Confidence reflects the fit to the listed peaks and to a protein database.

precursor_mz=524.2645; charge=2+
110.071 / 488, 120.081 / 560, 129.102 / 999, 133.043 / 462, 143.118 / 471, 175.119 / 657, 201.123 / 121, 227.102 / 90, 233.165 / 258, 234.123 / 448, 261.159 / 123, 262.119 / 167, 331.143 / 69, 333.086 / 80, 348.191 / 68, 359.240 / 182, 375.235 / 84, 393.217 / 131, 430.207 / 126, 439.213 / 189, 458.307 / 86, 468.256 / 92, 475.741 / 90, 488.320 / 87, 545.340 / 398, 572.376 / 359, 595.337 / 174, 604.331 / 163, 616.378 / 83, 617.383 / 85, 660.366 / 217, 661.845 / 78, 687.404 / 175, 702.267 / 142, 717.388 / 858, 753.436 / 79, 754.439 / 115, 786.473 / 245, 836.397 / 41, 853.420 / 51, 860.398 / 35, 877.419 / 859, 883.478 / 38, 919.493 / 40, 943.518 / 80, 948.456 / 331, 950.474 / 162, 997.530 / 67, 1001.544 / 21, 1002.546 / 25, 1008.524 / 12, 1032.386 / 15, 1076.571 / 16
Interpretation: VAC[Carbamidomethyl]GDSVLAR - 0.99
Mods: carbamidomethylation on C3
Error: -3.3 ppm
Backbone bonds with an ion: 8 of 9
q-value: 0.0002
Neutral mass: 1046.514 Da
Order taken from the database: L8-A9
Identified fragments:
immonium C(cam)	133.043
a2	143.118
y1	175.119
b3	331.143
internal C[Carbamidomethyl]GD	333.086
y3	359.240
y8-H2O²⁺	430.207
y8²⁺	439.213
y4	458.307
y5	545.340
y6	660.366
y7	717.388
y8-NH3	860.398
y8	877.419
y9	948.456

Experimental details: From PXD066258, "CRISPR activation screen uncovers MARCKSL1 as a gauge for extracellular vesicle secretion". The specimen is from Homo sapiens. Protease for the digest: trypsin. Fragmentation type: HCD.